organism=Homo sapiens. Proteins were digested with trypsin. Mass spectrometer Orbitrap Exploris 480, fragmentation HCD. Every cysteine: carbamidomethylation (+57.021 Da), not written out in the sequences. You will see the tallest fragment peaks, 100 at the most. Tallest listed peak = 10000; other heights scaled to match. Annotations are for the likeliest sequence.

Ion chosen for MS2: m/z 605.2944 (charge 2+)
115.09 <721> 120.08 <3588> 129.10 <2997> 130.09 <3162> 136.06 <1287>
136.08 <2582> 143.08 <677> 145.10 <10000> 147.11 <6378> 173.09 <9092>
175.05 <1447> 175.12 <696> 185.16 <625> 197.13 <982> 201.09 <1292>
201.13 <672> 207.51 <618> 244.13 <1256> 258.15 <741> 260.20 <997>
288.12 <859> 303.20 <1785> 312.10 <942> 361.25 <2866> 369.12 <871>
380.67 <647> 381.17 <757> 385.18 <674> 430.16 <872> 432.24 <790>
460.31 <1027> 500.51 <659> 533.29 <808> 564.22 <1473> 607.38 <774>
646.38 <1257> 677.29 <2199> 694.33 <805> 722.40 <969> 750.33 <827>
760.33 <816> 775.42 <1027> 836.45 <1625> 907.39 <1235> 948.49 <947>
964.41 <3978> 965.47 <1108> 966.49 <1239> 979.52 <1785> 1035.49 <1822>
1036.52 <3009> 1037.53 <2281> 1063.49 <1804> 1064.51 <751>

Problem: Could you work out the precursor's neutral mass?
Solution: M = (m/z − 1.00728) × 2 = 1208.574 Da.

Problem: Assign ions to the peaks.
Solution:
mz,ion
147.11,y1 +K
303.20,y3 +GV
432.24,y4 +E
533.29,y5 +T
646.38,y6 +L
775.42,y7 +E
979.52,y9 +GF
564.22,b5
677.29,b6 +L
907.39,b8 +TE
964.41,b9 +G
1063.49,b10 +V
129.10,y1-H2O
130.09,y1-NH3
258.15,y5-H2O(2+)
760.33,b7-H2O
288.12,TEG internal
120.08,imm. F

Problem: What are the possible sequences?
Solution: M[Oxidation]T[Dehydrated]GFELTEGVK
Match probability: 90%

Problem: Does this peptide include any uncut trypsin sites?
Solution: No.

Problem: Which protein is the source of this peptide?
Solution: Desmoglein-1 (DSG1, Q02413), residues 651 to 661.

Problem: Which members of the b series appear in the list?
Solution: b5, b6, b8, b9 and b10.

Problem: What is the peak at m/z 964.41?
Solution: It is b9 at m/z 964.41: the first 9 residues (MTGFELTEG), charge 1+.